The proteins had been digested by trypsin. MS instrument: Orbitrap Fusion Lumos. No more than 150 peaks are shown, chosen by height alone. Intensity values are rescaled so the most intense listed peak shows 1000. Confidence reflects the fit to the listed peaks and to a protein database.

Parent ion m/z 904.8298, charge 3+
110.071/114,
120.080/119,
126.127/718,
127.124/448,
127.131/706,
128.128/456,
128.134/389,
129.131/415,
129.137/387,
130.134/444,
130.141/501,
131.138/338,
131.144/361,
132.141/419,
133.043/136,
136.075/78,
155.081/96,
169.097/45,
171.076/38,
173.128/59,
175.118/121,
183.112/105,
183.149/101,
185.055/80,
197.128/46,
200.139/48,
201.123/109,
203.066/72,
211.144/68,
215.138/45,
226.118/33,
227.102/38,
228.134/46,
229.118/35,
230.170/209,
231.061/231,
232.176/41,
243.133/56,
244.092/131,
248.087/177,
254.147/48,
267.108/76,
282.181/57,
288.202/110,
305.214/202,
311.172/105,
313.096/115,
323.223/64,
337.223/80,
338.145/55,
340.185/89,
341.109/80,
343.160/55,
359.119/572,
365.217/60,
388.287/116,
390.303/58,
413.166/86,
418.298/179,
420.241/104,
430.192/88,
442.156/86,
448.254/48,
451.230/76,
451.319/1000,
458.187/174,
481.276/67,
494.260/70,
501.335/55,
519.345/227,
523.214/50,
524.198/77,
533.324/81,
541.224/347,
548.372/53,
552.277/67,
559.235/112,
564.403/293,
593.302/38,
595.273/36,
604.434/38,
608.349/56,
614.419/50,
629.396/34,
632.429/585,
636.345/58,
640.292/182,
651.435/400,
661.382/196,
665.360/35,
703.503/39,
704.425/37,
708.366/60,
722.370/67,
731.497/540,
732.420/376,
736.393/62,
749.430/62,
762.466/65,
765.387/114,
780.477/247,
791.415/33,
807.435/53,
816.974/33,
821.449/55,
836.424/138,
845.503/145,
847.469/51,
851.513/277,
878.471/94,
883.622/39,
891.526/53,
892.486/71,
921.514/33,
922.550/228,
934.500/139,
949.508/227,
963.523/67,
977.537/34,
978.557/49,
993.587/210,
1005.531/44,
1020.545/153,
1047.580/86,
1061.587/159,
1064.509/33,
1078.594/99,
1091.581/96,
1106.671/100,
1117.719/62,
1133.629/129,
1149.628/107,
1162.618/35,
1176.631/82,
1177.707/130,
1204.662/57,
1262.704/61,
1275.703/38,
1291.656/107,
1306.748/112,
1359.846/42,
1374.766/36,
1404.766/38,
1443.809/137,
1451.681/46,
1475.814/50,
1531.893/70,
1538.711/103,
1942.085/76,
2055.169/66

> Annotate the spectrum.
imm(H) at 110.071, tag reporter at 126.127, tag reporter at 127.124, tag reporter at 127.131, tag reporter at 128.128, tag reporter at 128.134, tag reporter at 129.131, tag reporter at 129.137, tag reporter at 130.134, tag reporter at 130.141, tag reporter at 131.138, tag reporter at 131.144, tag reporter at 132.141, a2+ at 203.066, AGV internal at 228.134, b2+ at 231.061, tag ion at 305.214, HEA internal at 338.145, b3-H2O+ at 341.109, DQV internal at 343.160, b3+ at 359.119, a4+ at 430.192, LHEA internal at 451.230, y1+ at 451.319, b4+ at 458.187, b5-H2O+ at 541.224, b5+ at 559.235, y2+ at 564.403, b6-H2O+ at 640.292, y3+ at 651.435, y4-H2O+ at 762.466, y4+ at 780.477, y5+ at 851.513, y6+ at 922.550, y7+ at 993.587, y8+ at 1106.671, y9+ at 1177.707, y10+ at 1306.748, y11+ at 1443.809, y17+ at 1942.085, y18+ at 2055.169

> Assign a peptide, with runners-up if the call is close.
DDQVTVIGAGVTLHEALAAAESLK(+304.21) (0.99)

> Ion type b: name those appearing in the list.
b2, b3, b4 and b5.

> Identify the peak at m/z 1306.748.
m/z 1306.748 is assigned as y10+, that is, the last 10 residues (EALAAAESLK), charge 1+.

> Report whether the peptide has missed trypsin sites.
No, none.

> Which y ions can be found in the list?
y1, y2, y3, y4, y5, y6, y7, y8, y9, y10, y11, y17 and y18.